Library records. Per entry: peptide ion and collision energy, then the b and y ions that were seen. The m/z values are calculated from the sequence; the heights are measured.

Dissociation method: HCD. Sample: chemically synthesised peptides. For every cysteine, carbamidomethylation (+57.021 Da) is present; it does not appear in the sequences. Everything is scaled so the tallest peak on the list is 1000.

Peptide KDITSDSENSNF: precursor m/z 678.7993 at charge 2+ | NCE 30
166.086 [796] y1; 244.129 [323] b2; 280.129 [484] y2; 357.213 [753] b3; 367.161 [108] y3; 458.261 [570] b4;
495.722 [183] b9(2+); 539.238 [365] b10(2+); 545.293 [269] b5; 660.320 [936] b6; 747.352 [441] b7; 876.395 [1000] b8;
990.437 [656] b9; 1077.469 [527] b10; 1191.512 [269] b11

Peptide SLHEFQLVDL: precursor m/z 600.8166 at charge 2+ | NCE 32
132.102 [290] y1; 201.123 [300] b2; 247.129 [660] y2; 338.182 [180] b3; 346.197 [40] y3; 371.680 [130] b6(2+);
428.222 [70] b7(2+); 467.225 [380] b4; 614.293 [290] b5; 742.352 [1000] b6; 855.436 [770] b7; 954.504 [150] b8;
1069.531 [110] b9

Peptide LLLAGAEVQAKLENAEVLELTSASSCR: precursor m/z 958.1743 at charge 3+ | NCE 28
175.119 [167] y1; 227.175 [767] b2; 335.150 [67] y2; 340.259 [333] b3; 411.297 [133] b4; 422.182 [233] y3;
509.214 [433] y4; 539.355 [67] b6; 580.251 [400] y5; 667.283 [700] y6; 668.398 [100] b7; 761.435 [100] b15(2+);
768.331 [1000] y7; 825.957 [267] b16(2+); 875.491 [133] b17(2+); 881.415 [600] y8; 966.562 [133] b10; 1010.457 [667] y9;
1103.063 [67] y20(2+); 1123.541 [533] y10; 1167.584 [67] y21(2+); 1222.610 [300] y11; 1231.613 [100] y23(2+); 1267.132 [133] y24(2+);
1323.674 [133] y25(2+); 1351.652 [133] y12; 1422.689 [67] y13; 1536.732 [67] y14

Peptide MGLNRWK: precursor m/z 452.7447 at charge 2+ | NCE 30
147.113 [80] y1; 189.069 [170] b2; 302.153 [20] b3; 333.192 [40] y2; 358.714 [130] y5(2+); 387.224 [430] y6(2+);
489.293 [50] y3; 572.297 [100] b5; 603.336 [330] y4; 716.420 [220] y5; 758.377 [60] b6; 773.442 [1000] y6

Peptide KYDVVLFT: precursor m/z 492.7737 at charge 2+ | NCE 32
120.066 [1000] y1; 267.134 [710] y2; 292.166 [70] b2; 407.193 [220] b3; 506.261 [280] b4; 605.329 [760] b5;
718.413 [940] b6; 865.482 [140] b7

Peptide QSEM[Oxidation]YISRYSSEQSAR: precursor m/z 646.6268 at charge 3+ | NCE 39
175.119 [840] y1; 216.098 [130] b2; 246.156 [110] y2; 333.188 [200] y3; 461.247 [400] y4; 542.263 [150] y9(2+);
585.779 [1000] y10(2+); 590.289 [250] y5; 642.321 [710] y11(2+); 677.321 [330] y6; 723.852 [880] y12(2+); 764.353 [490] y7;
797.370 [100] y13(2+); 927.417 [540] y8

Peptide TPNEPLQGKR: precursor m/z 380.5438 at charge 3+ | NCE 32
175.119 [520] y1; 180.621 [50] y3(2+); 199.108 [170] b2; 244.651 [40] y4(2+); 301.193 [80] y5(2+); 303.214 [70] y2;
313.151 [90] b3; 349.719 [750] y6(2+); 360.235 [1000] y3; 414.240 [20] y7(2+); 442.193 [300] b4; 471.262 [610] y8(2+);
488.294 [970] y4; 519.788 [70] y9(2+); 539.246 [110] b5; 601.378 [270] y5; 652.330 [30] b6; 698.431 [960] y6;
827.473 [100] y7; 941.516 [110] y8

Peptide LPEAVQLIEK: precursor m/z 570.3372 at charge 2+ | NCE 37
147.113 [380] y1; 211.144 [300] b2; 276.155 [410] y2; 340.187 [130] b3; 389.239 [380] y3; 411.224 [100] b4;
465.269 [10] y8(2+); 502.324 [360] y4; 510.292 [80] b5; 513.795 [910] y9(2+); 630.382 [350] y5; 638.351 [570] b6;
729.451 [350] y6; 751.435 [120] b7; 800.488 [1000] y7; 929.530 [840] y8; 1026.583 [200] y9

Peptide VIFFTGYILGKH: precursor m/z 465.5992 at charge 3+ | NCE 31
156.077 [1000] y1; 213.160 [440] b2; 227.642 [50] y4(2+); 284.172 [100] y2; 341.193 [360] y3; 365.716 [50] y6(2+);
394.227 [70] y7(2+); 444.751 [330] y8(2+); 454.277 [390] y4; 518.285 [290] y9(2+); 567.361 [310] y5; 591.819 [370] y10(2+);
648.361 [40] y11(2+); 730.425 [110] y6; 787.446 [420] y7; 888.494 [860] y8; 1035.562 [170] y9

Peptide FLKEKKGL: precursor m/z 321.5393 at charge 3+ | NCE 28
132.102 [60] y1; 189.123 [70] y2; 223.160 [20] y4(2+); 261.160 [30] b2; 317.218 [240] y3; 351.729 [760] y6(2+);
387.747 [30] b6(2+); 408.271 [1000] y7(2+); 416.258 [10] b7(2+); 445.313 [170] y4; 518.297 [30] b4; 574.356 [530] y5;
702.451 [310] y6